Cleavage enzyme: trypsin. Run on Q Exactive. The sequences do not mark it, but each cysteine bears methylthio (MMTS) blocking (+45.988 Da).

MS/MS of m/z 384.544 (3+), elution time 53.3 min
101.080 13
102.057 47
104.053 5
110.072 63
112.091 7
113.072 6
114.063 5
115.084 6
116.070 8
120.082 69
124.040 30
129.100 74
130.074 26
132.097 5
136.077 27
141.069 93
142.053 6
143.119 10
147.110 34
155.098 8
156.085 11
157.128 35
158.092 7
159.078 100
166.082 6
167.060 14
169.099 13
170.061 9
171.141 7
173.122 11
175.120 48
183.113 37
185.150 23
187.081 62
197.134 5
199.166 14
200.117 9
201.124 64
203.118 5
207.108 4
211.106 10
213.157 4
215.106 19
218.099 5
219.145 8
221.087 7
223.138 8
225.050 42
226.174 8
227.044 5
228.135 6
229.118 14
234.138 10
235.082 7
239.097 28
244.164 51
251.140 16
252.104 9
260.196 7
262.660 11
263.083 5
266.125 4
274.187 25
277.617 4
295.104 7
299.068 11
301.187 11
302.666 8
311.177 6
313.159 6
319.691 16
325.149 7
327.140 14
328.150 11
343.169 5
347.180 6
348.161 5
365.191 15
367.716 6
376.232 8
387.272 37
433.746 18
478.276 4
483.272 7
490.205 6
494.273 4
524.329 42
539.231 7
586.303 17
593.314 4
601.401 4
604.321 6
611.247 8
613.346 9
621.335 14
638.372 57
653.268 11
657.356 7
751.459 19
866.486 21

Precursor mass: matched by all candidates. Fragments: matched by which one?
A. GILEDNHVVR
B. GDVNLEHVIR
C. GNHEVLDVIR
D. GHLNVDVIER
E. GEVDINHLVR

Option E: GEVDINHLVR. Matched b and y ion counts: 2 for A, 3 for B, 2 for C, 1 for D and 10 for E.

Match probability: 99%
Fragment ions: {"110.072": "immonium H", "158.092": "y(1)-NH3", "159.078": "a(2)", "175.120": "y(1)", "274.187": "y(2)", "311.177": "y(5)-NH3^2", "319.691": "y(5)^2", "365.191": "INH internal", "367.716": "y(6)-NH3^2", "376.232": "y(6)^2", "387.272": "y(3)", "433.746": "y(7)^2", "478.276": "INHL internal", "524.329": "y(4)", "638.372": "y(5)", "751.459": "y(6)", "866.486": "y(7)"}